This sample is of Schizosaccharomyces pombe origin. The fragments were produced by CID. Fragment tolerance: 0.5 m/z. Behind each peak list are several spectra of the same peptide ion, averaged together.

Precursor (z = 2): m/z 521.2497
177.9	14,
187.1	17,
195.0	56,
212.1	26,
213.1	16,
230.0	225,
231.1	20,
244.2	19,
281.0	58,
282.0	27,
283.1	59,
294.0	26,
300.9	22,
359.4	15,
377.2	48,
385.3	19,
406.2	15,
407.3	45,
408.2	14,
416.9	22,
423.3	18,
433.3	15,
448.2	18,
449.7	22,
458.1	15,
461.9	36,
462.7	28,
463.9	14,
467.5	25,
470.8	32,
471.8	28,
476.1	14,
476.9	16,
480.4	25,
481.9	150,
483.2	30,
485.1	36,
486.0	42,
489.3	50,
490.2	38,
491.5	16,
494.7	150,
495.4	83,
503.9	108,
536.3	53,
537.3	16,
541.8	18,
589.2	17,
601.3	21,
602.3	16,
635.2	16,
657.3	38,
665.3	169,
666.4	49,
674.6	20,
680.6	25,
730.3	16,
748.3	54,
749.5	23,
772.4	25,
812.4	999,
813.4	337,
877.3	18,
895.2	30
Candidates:
1. TQFEELM(ox)K (99%)
Formula: C45H72N10O16S
Calculated monoisotopic mass: 1040.4848 Da
Matched intensity: 56%
Protein's organism: Schizosaccharomyces pombe
Assigned peaks: 294.0 y2 | 407.3 y3 | 536.3 y4 | 665.3 y5 | 812.4 y6 | 470.8 y7²⁺ | 230.0 b2 | 377.2 b3 | 748.3 b6 | 212.1 b2-H2O | 408.2 y3 M+1 | 537.3 y4 M+1 | 666.4 y5 M+1 | 813.4 y6 M+1